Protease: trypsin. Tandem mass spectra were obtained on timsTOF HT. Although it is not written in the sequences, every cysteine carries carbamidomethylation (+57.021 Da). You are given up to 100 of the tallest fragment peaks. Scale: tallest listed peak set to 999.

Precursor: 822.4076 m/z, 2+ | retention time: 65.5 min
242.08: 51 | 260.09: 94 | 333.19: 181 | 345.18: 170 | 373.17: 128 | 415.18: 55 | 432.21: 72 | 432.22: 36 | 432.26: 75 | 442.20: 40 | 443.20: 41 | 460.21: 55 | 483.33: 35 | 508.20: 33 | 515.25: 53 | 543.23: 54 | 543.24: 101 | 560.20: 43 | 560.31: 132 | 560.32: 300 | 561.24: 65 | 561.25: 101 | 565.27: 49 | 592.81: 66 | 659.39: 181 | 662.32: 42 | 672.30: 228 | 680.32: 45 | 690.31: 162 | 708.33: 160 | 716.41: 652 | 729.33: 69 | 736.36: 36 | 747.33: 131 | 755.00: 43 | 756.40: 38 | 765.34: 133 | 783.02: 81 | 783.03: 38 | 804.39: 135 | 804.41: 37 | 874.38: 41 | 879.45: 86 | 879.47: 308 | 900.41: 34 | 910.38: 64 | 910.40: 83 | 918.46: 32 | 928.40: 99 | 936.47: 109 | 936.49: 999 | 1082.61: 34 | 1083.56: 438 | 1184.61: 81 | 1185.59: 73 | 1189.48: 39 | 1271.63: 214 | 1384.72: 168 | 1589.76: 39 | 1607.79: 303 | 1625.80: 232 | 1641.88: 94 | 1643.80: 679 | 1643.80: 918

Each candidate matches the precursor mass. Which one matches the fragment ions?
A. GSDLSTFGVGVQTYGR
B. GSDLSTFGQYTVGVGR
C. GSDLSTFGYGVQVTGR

The answer is C.

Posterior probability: 99%
Marked peaks:
- y3+, 333.19
- y4+, 432.26
- y5+, 560.31
- y6+, 659.39
- y7+, 716.41
- y8+, 879.47
- y9+, 936.49
- y10+, 1083.56
- y11+, 1184.61
- y11++, 592.81
- y12+, 1271.63
- y13+, 1384.72
- b3+, 260.09
- b4+, 373.17
- b5+, 460.21
- b6+, 561.25
- b7+, 708.33
- b8+, 765.34
- b9+, 928.40
- y9-H2O+, 918.46
- b3-H2O+, 242.08
- b5-H2O+, 442.20
- b6-H2O+, 543.24
- b7-H2O+, 690.31
- b8-H2O+, 747.33
- b9-H2O+, 910.40
- a4+, 345.18
- a5+, 432.21
- a7+, 680.32
- a9+, 900.41
- precursor+, 1643.80